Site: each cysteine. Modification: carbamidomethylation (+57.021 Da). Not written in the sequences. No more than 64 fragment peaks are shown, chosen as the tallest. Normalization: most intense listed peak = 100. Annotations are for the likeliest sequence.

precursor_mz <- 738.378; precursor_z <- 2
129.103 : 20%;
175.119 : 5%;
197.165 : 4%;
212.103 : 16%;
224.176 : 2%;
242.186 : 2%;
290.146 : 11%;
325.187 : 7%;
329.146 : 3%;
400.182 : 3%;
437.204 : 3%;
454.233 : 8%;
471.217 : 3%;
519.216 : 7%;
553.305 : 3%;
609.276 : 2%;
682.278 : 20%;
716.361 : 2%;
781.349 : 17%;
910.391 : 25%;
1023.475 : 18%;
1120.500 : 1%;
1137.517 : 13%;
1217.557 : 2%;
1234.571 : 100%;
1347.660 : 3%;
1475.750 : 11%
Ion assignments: 175.12 y1 +R, 290.15 y2 +D, 519.22 y5 +GGD, 682.28 y6 +Y, 781.35 y7 +V, 910.39 y8 +E, 1023.48 y9 +I, 1137.52 y10 +N, 1234.57 y11 +P, 1347.66 y12 +I, 242.19 b2 +KI, 1120.50 y10-NH3, 609.28 y11-NH3²⁺, 224.18 b2-H2O, 1475.75 precursor, 212.10 PN internal, 325.19 IPN internal, 454.23 PNIE internal, 716.36 PNIEVY internal
Potential peptides:
  KIPNIEVYGGDDR (high, 99%)
Mods: none | Calculated monoisotopic mass: 1474.7416 Da | Share of listed intensity explained: 87% | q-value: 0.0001 | Protein's organism: Trichoplusia ni | Precursor neutral mass: 1474.741 Da | Order not fixed by the main ion series: G9-D11

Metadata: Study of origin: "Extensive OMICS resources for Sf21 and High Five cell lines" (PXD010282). The study's record names Spodoptera frugiperda and Trichoplusia ni. Experimental condition: strain: High Five; material: cells; extract: tryptic peptides, high pH reversed-phase prefractionated; method: MaxQuant Andromeda peak list, HCD FTMS. Proteolytic enzyme: trypsin. These are deconvoluted peaks, so an ion of higher charge, the precursor included, can appear at its 1+ m/z.